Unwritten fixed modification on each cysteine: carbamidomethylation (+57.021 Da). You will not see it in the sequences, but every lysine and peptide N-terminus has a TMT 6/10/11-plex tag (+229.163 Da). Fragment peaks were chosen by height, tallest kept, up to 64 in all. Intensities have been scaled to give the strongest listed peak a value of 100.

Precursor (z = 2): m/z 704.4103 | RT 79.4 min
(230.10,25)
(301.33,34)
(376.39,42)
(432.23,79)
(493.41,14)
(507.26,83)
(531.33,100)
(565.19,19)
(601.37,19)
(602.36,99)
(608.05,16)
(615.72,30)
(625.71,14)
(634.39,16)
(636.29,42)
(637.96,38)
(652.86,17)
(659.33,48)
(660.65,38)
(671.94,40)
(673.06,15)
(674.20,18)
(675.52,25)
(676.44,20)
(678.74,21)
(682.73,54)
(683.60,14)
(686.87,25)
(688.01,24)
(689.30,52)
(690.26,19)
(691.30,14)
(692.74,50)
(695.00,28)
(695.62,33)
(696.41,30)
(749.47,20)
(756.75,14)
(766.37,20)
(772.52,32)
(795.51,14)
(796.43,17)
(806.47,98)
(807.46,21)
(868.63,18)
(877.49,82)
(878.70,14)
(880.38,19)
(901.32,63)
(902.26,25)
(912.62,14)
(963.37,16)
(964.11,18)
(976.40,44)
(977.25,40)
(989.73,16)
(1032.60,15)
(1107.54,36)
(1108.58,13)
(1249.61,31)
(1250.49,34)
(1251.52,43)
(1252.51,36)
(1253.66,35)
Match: AMVAGLEMK (99%)
Molecular formula: C56[13C]8H112N12[15N]2O16S2; Calculated mass: 1406.8031 Da; Share of listed intensity explained: 44%; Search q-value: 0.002; Protein: Inositol polyphosphate 5-phosphatase OCRL (Ocrl, Q6NVF0); Position in protein: 13-21; Precursor neutral mass: 1406.806 Da; Cleavage: one end was not made by the enzyme
Explained peaks: 301.33 -> b1, 376.39 -> y1, 432.23 -> b2, 507.26 -> y2, 531.33 -> b3, 602.36 -> b4, 636.29 -> y3, 659.33 -> b5, 695.62 -> precursor-H2O(2+), 749.47 -> y4, 772.52 -> b6, 806.47 -> y5, 807.46 -> y5+i, 877.49 -> y6, 976.40 -> y7, 1032.60 -> b8, 1107.54 -> y8, 1108.58 -> y8+i

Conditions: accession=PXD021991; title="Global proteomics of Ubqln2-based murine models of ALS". The study's record names Homo sapiens and Mus musculus. Sample conditions: material: hippocampus; tmt channels: Ubqln2 knockout and wild type littermates mixed; method: TMT10-plex SPS-MS3, Orbitrap Fusion; fraction: 2. Peptides were generated by digestion with trypsin. The fragmentation method was CID. Fragment tolerance: 0.5 m/z.